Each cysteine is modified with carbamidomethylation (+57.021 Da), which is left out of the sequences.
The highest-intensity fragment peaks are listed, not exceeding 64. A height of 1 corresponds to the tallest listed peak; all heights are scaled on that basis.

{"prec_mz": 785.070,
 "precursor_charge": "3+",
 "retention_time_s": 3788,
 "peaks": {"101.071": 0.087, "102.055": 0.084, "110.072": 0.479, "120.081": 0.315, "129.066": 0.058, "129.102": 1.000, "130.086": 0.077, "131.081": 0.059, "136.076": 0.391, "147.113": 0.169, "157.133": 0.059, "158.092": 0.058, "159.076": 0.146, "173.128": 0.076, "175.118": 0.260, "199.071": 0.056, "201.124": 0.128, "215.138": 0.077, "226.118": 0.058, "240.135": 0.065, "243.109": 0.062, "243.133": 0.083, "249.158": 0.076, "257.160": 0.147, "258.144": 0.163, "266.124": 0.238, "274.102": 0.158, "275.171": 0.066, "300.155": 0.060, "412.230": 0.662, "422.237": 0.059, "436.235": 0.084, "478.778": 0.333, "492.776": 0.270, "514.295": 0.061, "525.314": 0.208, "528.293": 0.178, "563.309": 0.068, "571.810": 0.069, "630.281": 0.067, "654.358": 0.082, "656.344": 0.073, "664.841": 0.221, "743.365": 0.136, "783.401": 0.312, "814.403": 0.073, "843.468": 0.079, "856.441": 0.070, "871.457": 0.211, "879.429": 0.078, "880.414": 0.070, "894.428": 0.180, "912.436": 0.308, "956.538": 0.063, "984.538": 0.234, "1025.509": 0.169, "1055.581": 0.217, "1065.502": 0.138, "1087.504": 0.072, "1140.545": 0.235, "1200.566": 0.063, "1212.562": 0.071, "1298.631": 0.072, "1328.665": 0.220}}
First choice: KLADRESALASADLEEEIHQK (99%)
Mods: none
Chemical formula: C99H165N29O37
Share of listed intensity explained: 69%
Backbone bonds with an ion: 13 of 20
Organism: Homo sapiens
Peak identities: Imm-Q 101.07; Imm-E 102.06; Imm-H 110.07; y1-18 129.10; y1-17 130.09; SA-28 internal 131.08; y1 147.11; SA internal 159.08; LE-28 internal 215.14; LE internal 243.13; y2-18 257.16; y2-17 258.14; HQ internal 266.12; SAD internal 274.10; y2 275.17; LAD internal 300.16; y3 412.23; b8^2+ 436.24; b9^2+ 492.78; y4 525.31; b10^2+ 528.29; b11^2+ 571.81; y5 654.36; b13^2+ 664.84; y6 783.40; a8 843.47; b8 871.46; y7-18 894.43; y7 912.44; b9 984.54; y8 1025.51; b10 1055.58; y9 1140.55; y11 1298.63; b13 1328.67

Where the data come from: The material is from Homo sapiens. The digesting enzyme was trypsin. MS/MS fragmentation: HCD.